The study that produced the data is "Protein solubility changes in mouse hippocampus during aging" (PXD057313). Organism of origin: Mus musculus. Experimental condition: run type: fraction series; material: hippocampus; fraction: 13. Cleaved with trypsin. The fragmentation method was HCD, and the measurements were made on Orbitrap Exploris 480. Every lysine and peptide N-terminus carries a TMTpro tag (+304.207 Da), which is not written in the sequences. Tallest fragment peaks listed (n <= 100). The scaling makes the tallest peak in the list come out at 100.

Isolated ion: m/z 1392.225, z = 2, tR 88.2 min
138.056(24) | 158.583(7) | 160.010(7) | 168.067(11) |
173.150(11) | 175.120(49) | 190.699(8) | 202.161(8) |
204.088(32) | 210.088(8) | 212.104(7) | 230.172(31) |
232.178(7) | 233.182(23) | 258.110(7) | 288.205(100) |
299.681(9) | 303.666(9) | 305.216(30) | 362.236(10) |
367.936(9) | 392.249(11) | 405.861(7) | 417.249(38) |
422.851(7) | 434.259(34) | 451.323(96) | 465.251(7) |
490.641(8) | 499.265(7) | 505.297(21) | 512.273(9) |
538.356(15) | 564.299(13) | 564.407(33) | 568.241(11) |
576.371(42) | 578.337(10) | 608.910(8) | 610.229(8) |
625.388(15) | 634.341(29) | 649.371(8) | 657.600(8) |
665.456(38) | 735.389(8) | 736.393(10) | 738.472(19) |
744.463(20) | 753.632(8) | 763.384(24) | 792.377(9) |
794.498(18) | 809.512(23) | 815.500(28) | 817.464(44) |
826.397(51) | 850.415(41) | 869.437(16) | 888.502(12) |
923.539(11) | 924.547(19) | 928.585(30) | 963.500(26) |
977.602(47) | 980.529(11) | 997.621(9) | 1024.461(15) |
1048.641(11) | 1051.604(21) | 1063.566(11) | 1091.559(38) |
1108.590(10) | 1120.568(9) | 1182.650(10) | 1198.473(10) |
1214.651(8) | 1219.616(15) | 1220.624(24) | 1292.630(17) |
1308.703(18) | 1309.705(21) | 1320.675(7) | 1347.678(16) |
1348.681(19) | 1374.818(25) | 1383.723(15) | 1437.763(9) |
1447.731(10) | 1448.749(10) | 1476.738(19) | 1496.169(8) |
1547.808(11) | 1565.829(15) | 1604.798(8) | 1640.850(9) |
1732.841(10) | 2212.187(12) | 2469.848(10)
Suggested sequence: EAEESLQQQQQEQEETLK (0.99)
Mods: only the fixed ones
Theoretical neutral mass: 2782.4118 Da
Matched intensity: 32%
Bonds covered: 16 of 17
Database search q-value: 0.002
From protein: GRIP1-associated protein 1 (Gripap1, Q8VD04)
Species: Mus musculus
Measured neutral mass: 2782.435 Da
Fragment assignments: y1+ at 451.323 | y2+ at 564.407 | y3+ at 665.456 | y4+ at 794.498 | y5+ at 923.539 | y6+ at 1051.604 | y8+ at 1308.703 | b1+ at 434.259 | b2+ at 505.297 | b3+ at 634.341 | b4+ at 763.384 | b5+ at 850.415 | b6+ at 963.500 | b7+ at 1091.559 | b8+ at 1219.616 | b9+ at 1347.678 | b12+ at 1732.841 | y10-NH3+ at 1547.808 | a4+ at 735.389 | a7+ at 1063.566 | intact tag at 305.216 | y8+ iso1 at 1309.705 | b9+ iso1 at 1348.681